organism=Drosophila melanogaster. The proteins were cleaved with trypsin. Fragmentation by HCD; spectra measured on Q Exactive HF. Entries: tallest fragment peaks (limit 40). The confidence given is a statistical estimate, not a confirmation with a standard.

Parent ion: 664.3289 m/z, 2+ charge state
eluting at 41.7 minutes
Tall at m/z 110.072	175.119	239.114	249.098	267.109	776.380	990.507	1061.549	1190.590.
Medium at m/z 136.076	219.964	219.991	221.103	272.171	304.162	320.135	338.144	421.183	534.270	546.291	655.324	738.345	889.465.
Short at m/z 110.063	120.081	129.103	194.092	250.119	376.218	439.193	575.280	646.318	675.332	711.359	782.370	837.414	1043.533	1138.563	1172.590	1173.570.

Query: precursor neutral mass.
The neutral mass is 1326.643 Da, from (m/z − 1.00728) × 2.

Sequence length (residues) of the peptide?
It contains 11 residues.

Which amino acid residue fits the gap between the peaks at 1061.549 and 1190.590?
The difference is 129.041, which corresponds to glutamate (E), residue mass 129.043.

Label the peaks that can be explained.
| m/z | ion |
|---|---|
| 175.119 | y(1) |
| 304.162 | y(2) |
| 546.291 | y(4) |
| 675.332 | y(5) |
| 776.380 | y(6) |
| 889.465 | y(7) |
| 990.507 | y(8) |
| 1061.549 | y(9) |
| 1190.590 | y(10) |
| 267.109 | b(2) |
| 338.144 | b(3) |
| 439.193 | b(4) |
| 782.370 | b(7) |
| 1043.533 | y(9)-H2O |
| 1172.590 | y(10)-H2O |
| 1173.570 | y(10)-NH3 |
| 249.098 | b(2)-H2O |
| 320.135 | b(3)-H2O |
| 421.183 | b(4)-H2O |
| 534.270 | b(5)-H2O |
| 239.114 | a(2) |
| 655.324 | prec-H2O++ |
| 110.072 | imm(H) |

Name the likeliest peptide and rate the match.
- HEATITELEER	99%

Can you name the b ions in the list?
b2, b3, b4 and b7.

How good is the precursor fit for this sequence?
The calculated m/z equals 664.3281; accordingly, the error equals +1.3 ppm.

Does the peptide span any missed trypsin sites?
None present.